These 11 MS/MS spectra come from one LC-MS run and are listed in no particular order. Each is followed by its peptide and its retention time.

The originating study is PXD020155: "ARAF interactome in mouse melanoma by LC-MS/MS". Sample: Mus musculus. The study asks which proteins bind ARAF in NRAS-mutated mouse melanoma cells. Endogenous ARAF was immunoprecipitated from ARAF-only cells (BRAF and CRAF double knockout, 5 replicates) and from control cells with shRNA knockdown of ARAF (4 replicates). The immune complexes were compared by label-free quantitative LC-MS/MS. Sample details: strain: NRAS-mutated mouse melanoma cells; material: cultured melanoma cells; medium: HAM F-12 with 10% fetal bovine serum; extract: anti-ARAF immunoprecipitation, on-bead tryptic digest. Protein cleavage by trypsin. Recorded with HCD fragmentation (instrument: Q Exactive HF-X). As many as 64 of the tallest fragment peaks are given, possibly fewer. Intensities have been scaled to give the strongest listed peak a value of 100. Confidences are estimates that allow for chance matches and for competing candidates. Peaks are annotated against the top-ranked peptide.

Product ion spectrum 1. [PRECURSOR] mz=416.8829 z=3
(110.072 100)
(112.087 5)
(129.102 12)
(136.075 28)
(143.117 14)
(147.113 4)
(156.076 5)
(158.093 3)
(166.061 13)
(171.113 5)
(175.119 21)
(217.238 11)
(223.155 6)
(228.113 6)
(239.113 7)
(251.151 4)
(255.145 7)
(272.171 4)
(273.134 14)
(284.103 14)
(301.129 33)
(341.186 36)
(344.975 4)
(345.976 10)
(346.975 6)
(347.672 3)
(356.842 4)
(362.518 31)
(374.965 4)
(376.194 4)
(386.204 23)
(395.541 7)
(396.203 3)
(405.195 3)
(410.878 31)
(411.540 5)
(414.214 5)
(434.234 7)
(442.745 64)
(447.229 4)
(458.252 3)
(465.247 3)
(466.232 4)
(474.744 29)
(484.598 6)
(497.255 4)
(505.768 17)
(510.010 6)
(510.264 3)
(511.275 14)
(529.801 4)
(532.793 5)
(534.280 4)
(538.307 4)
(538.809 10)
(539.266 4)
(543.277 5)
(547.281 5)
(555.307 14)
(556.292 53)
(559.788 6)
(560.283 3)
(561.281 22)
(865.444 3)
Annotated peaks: 175.119 [y1 +R] | 272.171 [y2 +P] | 458.252 [y3 +W] | 555.307 [y4 +P] | 505.768 [y8++] | 556.292 [y9++ +T] | 239.113 [b2 +HT] | 347.672 [b6++] | 396.203 [b7++ +P] | 158.093 [y1-NH3] | 255.145 [y2-NH3] | 865.444 [y7-NH3] | 497.255 [y8-NH3++] | 547.281 [y9-H2O++] | 410.878 [precursor-H2O+++] | 110.072 [imm. H] | 112.087 [imm. R-NH3]
Suggested sequence: HTQNGRPWPR
Confidence: firm
RT (min): 20.0

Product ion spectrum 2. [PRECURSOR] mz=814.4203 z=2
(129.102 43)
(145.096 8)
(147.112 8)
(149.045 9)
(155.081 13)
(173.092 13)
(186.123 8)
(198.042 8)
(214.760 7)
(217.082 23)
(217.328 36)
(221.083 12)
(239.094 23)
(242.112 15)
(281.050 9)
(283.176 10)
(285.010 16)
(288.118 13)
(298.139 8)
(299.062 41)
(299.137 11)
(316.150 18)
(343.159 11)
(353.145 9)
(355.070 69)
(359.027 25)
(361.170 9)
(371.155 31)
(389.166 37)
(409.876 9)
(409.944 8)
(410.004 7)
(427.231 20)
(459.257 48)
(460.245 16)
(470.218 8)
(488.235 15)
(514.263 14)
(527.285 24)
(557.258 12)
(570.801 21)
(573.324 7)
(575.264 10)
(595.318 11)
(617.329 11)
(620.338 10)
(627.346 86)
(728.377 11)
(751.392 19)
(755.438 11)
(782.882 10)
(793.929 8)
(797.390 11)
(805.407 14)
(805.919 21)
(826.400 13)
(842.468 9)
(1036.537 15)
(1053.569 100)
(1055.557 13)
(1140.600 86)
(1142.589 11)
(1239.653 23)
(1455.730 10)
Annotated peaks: 147.112 [y1 +K] | 459.257 [y4 +PNT] | 627.346 [y6 +PA] | 755.438 [y7 +K] | 842.468 [y8 +S] | 1053.569 [y10 +PN] | 527.285 [y10++] | 1140.600 [y11 +S] | 570.801 [y11++] | 1239.653 [y12 +V] | 620.338 [y12++] | 1455.730 [y14 +SE] | 728.377 [y14++] | 173.092 [b2 +AT] | 389.166 [b4 +SE] | 488.235 [b5 +V] | 575.264 [b6 +S] | 129.102 [y1-H2O] | 1036.537 [y10-NH3] | 155.081 [b2-H2O] | 242.112 [b3-H2O] | 371.155 [b4-H2O] | 470.218 [b5-H2O] | 557.258 [b6-H2O] | 145.096 [a2] | 361.170 [a4] | 805.407 [precursor-H2O++] | 805.919 [precursor-NH3++] | 217.082 [SE internal] | 298.139 [SEV-H2O internal] | 299.137 [SPN internal] | 316.150 [SEV internal] | 427.231 [PNSK internal] | 595.318 [PNSKPA internal]
Suggested sequence: ATSEVSPNSKPAPNTK
Confidence: firm
RT (min): 20.7

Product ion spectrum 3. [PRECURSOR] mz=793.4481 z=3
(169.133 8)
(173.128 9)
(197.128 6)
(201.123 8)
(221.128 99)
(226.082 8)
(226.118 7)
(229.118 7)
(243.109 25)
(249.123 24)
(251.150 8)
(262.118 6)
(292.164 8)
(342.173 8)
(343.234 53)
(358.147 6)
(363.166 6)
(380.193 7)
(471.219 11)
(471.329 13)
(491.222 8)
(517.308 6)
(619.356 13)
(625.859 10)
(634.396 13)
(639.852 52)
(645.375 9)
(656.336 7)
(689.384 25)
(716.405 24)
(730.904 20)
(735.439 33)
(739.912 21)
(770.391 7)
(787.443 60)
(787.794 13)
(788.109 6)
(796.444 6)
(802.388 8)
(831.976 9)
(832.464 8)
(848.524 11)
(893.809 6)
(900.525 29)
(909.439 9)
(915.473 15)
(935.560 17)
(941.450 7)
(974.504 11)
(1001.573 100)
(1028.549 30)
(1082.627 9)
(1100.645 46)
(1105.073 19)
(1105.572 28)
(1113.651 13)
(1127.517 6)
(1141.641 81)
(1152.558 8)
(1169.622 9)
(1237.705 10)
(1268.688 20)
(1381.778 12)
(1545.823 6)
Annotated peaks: 517.308 [y5] | 645.375 [y6 +Q] | 716.405 [y7 +A] | 787.443 [y8 +A] | 900.525 [y9 +I] | 1001.573 [y10 +T] | 1100.645 [y11 +V] | 1237.705 [y12 +H] | 619.356 [y12++] | 201.123 [b2 +SL] | 802.388 [b7] | 915.473 [b8 +L] | 1028.549 [b9 +L] | 1141.641 [b10 +L] | 639.852 [b11++ +H] | 689.384 [b12++ +V] | 739.912 [b13++ +T] | 831.976 [b15++ +IA] | 1082.627 [y11-H2O] | 730.904 [b13-H2O++] | 173.128 [a2] | 1113.651 [a10] | 251.150 [LH internal]
Suggested sequence: SLMNRAELLLHVTIAAQAGLTR
Confidence: firm
RT (min): 80.1

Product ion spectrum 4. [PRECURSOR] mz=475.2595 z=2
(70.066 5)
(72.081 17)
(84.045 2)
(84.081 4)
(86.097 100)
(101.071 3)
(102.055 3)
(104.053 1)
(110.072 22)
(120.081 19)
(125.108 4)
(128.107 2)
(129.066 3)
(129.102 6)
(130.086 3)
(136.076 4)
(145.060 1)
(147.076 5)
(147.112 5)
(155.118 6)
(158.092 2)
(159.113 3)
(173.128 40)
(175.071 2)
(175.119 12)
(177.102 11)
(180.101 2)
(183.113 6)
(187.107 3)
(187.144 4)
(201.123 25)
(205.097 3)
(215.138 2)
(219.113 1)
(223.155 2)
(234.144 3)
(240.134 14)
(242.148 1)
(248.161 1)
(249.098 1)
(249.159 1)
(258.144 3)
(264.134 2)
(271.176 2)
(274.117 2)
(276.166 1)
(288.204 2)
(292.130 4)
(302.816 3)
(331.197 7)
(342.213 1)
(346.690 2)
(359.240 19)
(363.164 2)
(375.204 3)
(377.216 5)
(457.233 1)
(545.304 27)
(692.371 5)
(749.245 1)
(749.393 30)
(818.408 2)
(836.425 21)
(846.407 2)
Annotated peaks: 175.119 [y1 +R] | 288.204 [y2 +L] | 359.240 [y3 +A] | 545.304 [y5 +AD] | 692.371 [y6 +F] | 346.690 [y6++] | 749.393 [y7 +G] | 375.204 [y7++] | 836.425 [y8 +S] | 201.123 [b2 +LS] | 258.144 [b3 +G] | 158.092 [y1-NH3] | 271.176 [y2-NH3] | 342.213 [y3-NH3] | 818.408 [y8-H2O] | 183.113 [b2-H2O] | 240.134 [b3-H2O] | 173.128 [a2] | 145.060 [SG internal] | 177.102 [GF-CO internal] | 205.097 [GF internal] | 219.113 [FA internal] | 274.117 [SGF-H2O internal] | 292.130 [SGF internal] | 363.164 [SGFA internal] | 86.097 [imm. L/I] | 120.081 [imm. F]
Suggested sequence: LSGFADALR
Confidence: firm
RT (min): 54.2

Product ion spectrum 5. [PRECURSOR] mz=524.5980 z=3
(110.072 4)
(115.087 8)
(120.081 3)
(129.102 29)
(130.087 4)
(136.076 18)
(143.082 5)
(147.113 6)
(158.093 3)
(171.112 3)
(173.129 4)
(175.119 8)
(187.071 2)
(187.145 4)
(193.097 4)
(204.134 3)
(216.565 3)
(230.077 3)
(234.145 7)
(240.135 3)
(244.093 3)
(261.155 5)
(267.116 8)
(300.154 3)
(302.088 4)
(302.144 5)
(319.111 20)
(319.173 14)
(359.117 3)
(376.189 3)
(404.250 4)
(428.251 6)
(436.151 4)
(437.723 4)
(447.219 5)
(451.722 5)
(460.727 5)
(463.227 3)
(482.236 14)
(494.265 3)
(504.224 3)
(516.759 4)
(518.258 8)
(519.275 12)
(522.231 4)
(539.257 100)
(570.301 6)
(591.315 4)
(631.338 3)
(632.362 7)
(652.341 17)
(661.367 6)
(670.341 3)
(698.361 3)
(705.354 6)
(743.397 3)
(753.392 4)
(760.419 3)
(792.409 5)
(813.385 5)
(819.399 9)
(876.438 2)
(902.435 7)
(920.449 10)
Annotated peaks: 175.119 [y1 +R] | 319.173 [y3 +GS] | 482.236 [y4 +Y] | 539.257 [y5 +G] | 652.341 [y6 +L] | 753.392 [y7 +T] | 428.251 [b4] | 591.315 [b5 +Y] | 705.354 [b7 +GG] | 819.399 [b8 +N] | 920.449 [b9 +T] | 460.727 [b9++] | 158.093 [y1-NH3] | 302.144 [y3-NH3] | 522.231 [y5-NH3] | 902.435 [b9-H2O] | 451.722 [b9-H2O++] | 171.112 [VA internal] | 300.154 [VAE internal] | 136.076 [imm. Y]
Suggested sequence: KVAEYGGNTLGYGSR
Confidence: firm
RT (min): 33.9

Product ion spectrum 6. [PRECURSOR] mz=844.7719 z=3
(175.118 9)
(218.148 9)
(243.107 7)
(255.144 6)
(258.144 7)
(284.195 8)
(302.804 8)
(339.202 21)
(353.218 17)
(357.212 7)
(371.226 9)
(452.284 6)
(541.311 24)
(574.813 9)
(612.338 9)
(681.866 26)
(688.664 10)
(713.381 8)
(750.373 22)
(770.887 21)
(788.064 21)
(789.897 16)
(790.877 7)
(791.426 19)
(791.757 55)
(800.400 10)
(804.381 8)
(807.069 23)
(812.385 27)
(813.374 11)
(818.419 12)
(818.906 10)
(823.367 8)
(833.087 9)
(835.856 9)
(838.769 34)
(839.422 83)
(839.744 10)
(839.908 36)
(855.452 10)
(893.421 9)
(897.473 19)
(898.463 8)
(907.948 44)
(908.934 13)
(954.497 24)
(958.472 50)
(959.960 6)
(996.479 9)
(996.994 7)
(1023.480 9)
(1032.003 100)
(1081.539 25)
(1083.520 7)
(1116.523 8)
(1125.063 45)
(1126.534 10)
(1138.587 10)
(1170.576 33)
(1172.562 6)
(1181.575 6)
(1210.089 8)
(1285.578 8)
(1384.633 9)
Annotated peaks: 175.118 [y1 +R] | 541.311 [y5] | 612.338 [y6 +A] | 713.381 [y7 +T] | 897.473 [y9 +PS] | 954.497 [y10 +G] | 1170.576 [y12 +SE] | 1285.578 [y13 +D] | 770.887 [y15++ +RV] | 839.422 [y16++ +H] | 907.948 [y17++ +H] | 958.472 [y18++ +T] | 1032.003 [y19++ +F] | 1081.539 [y20++ +V] | 1125.063 [y21++ +S] | 750.373 [y21+++] | 788.064 [y22+++ +L] | 1210.089 [y23++ +G] | 807.069 [y23+++] | 284.195 [b3 +LGL] | 371.226 [b4 +S] | 574.813 [b10++] | 681.866 [b12++ +VD] | 789.897 [b14++ +SE] | 818.419 [b15++ +G] | 255.144 [y2-NH3] | 1023.480 [y19-NH3++] | 1116.523 [y21-NH3++] | 353.218 [b4-H2O] | 452.284 [b5-H2O] | 838.769 [precursor-H2O+++] | 258.144 [GLS internal] | 357.212 [GLSV internal]
Suggested sequence: LGLSVFTHHRVDSEGPSTAPTAPR
Confidence: firm
RT (min): 46.3

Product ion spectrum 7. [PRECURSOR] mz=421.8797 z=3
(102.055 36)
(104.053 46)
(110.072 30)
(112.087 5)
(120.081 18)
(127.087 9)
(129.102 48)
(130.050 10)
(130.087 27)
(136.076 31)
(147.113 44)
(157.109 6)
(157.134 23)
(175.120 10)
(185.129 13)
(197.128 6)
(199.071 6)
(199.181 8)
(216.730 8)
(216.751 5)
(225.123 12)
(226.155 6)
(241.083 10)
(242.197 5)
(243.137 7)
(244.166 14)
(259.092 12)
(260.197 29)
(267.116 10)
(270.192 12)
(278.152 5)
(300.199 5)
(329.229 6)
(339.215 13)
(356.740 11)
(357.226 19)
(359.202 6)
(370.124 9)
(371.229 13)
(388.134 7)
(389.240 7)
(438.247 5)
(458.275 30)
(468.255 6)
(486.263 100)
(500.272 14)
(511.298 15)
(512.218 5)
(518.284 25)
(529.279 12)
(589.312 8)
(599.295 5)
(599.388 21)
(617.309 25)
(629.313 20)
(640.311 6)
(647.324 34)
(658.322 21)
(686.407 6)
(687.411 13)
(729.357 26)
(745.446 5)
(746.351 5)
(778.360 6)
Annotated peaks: 147.113 [y1 +K] | 260.197 [y2 +L] | 389.240 [y3 +E] | 518.284 [y4 +E] | 647.324 [y5 +E] | 778.360 [y6 +M] | 270.192 [b2 +RI] | 357.226 [b3 +S] | 486.263 [b4 +E] | 617.309 [b5 +M] | 746.351 [b6 +E] | 129.102 [y1-H2O] | 130.087 [y1-NH3] | 371.229 [y3-H2O] | 500.272 [y4-H2O] | 629.313 [y5-H2O] | 127.087 [b2-NH3++] | 339.215 [b3-H2O] | 468.255 [b4-H2O] | 599.295 [b5-H2O] | 242.197 [a2] | 329.229 [a3] | 458.275 [a4] | 589.312 [a5] | 241.083 [EE-H2O internal] | 259.092 [EE internal] | 370.124 [EEE-H2O internal] | 388.134 [EEE internal] | 102.055 [imm. E] | 104.053 [imm. M] | 112.087 [imm. R-NH3]
Suggested sequence: RISEMEEELK
Confidence: firm
RT (min): 33.5

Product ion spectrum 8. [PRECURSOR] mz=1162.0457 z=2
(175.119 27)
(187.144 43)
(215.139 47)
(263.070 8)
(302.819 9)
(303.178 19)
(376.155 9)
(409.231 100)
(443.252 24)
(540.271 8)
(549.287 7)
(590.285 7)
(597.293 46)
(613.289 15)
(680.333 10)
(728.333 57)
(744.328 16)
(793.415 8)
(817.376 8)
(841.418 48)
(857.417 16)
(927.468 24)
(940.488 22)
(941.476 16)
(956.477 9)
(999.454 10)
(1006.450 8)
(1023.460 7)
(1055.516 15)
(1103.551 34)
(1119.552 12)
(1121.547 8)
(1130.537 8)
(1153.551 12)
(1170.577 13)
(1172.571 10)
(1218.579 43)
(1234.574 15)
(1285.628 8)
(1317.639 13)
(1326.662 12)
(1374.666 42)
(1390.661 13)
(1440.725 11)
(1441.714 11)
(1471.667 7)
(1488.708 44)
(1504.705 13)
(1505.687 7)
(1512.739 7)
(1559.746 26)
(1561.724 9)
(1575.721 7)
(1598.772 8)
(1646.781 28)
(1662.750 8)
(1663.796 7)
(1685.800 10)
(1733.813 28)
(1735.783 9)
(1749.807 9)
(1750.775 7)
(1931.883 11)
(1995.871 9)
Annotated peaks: 175.119 [y1 +R] | 409.231 [y3 +PH] | 540.271 [y4 +M] | 597.293 [y5 +G] | 728.333 [y6 +M] | 841.418 [y7 +I] | 940.488 [y8 +V] | 1103.551 [y9 +Y] | 1218.579 [y10 +D] | 1317.639 [y11 +V] | 1374.666 [y12 +G] | 1488.708 [y13 +N] | 1559.746 [y14 +A] | 1646.781 [y15 +S] | 1733.813 [y16 +S] | 1995.871 [y18 +DM[Oxidation]] | 215.139 [b2 +TI] | 443.252 [b4 +ID] | 590.285 [b5 +M[Oxidation]] | 1006.450 [b10] | 1931.883 [y18-CH4SO] | 817.376 [b8-H2O] | 187.144 [a2] | 263.070 [DM[Oxidation] internal] | 376.155 [IDM[Oxidation] internal]
Suggested sequence: TIIDM[Oxidation]SSANGVDYVIMGMPHR
Confidence: firm
RT (min): 75.9

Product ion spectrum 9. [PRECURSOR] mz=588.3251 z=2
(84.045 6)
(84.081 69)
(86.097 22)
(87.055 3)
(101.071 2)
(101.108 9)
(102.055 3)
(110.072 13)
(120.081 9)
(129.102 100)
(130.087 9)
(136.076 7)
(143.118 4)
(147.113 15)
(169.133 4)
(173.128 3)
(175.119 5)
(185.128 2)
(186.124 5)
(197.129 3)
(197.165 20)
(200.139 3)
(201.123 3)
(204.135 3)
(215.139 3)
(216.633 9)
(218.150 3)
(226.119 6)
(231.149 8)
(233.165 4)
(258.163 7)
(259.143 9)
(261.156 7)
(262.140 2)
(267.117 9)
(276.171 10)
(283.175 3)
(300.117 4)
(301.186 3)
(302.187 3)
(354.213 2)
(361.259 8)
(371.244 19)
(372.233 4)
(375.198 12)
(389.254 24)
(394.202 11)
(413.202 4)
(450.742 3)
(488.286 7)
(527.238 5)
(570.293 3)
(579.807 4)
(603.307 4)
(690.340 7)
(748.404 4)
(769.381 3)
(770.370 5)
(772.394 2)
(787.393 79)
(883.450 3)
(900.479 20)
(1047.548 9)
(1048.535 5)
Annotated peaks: 147.113 [y1 +K] | 204.135 [y2 +G] | 261.156 [y3 +G] | 375.198 [y4 +N] | 488.286 [y5 +I] | 603.307 [y6 +D] | 690.340 [y7 +S] | 787.393 [y8 +P] | 394.202 [y8++] | 900.479 [y9 +L] | 450.742 [y9++] | 1047.548 [y10 +F] | 276.171 [b2 +KF] | 389.254 [b3 +L] | 129.102 [y1-H2O] | 130.087 [y1-NH3] | 186.124 [y2-H2O] | 769.381 [y8-H2O] | 770.370 [y8-NH3] | 883.450 [y9-NH3] | 258.163 [b2-H2O] | 259.143 [b2-NH3] | 371.244 [b3-H2O] | 101.108 [a1] | 361.259 [a3] | 579.807 [precursor-NH3++] | 300.117 [PSD internal] | 413.202 [LPSD internal] | 84.081 [imm. K-NH3] | 86.097 [imm. L/I] | 87.055 [imm. N] | 120.081 [imm. F]
Suggested sequence: KFLPSDINGGK
Confidence: firm
RT (min): 35.9

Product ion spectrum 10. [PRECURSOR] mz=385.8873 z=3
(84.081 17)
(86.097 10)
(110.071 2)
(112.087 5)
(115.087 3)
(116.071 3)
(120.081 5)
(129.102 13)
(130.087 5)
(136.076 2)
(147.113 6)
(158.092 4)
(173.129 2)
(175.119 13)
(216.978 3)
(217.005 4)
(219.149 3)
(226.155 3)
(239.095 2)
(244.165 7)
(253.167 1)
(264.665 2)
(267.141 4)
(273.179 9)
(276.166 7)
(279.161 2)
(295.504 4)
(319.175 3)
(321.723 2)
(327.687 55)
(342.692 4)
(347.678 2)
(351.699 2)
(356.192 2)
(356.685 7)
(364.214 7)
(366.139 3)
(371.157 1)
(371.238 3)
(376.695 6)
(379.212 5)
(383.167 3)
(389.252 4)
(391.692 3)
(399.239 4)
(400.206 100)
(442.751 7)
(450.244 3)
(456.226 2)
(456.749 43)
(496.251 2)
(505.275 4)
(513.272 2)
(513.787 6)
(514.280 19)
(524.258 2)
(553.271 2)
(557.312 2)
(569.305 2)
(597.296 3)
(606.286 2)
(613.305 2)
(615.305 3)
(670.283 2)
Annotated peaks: 147.113 [y1 +K] | 244.165 [y2 +P] | 379.212 [y6++] | 399.239 [b3 +LRE] | 342.692 [b5++ +ER] | 400.206 [b6++ +D] | 456.749 [b7++ +L] | 505.275 [b8++ +P] | 129.102 [y1-H2O] | 130.087 [y1-NH3] | 226.155 [y2-H2O] | 513.272 [y8-NH3++] | 253.167 [b2-NH3] | 391.692 [b6-NH3++] | 371.238 [a3] | 84.081 [imm. K-NH3] | 86.097 [imm. L/I] | 112.087 [imm. R-NH3]
Suggested sequence: LREERDLPK
Confidence: firm
RT (min): 21.0

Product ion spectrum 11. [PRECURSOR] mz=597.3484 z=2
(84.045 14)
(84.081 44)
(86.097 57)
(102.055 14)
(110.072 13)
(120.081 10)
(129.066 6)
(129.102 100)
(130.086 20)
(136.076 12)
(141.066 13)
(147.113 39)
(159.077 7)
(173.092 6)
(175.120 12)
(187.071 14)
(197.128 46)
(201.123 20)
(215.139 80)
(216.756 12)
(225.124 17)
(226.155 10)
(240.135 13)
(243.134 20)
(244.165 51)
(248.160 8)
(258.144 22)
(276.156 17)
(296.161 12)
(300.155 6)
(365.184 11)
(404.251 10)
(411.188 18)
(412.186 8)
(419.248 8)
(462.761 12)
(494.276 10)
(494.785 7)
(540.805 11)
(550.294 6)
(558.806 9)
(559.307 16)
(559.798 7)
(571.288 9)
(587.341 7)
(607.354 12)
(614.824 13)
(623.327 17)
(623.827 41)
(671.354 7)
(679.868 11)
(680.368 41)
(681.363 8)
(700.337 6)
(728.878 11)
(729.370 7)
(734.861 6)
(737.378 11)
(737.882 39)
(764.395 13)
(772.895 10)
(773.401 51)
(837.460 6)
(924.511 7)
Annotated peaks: 147.113 [y1 +K] | 244.165 [y2 +P] | 587.341 [y5 +ITE] | 419.248 [y7++ +HI] | 924.511 [y8 +S] | 462.761 [y8++] | 540.805 [y10++ +GV] | 494.276 [b5] | 607.354 [b6 +I] | 129.102 [y1-H2O] | 130.086 [y1-NH3] | 226.155 [y2-H2O] | 84.045 [imm. E-H2O] | 84.081 [imm. K-NH3] | 86.097 [imm. L/I] | 102.055 [imm. E] | 110.072 [imm. H]
Suggested sequence: LGVSHIITEPK
Confidence: firm
RT (min): 39.2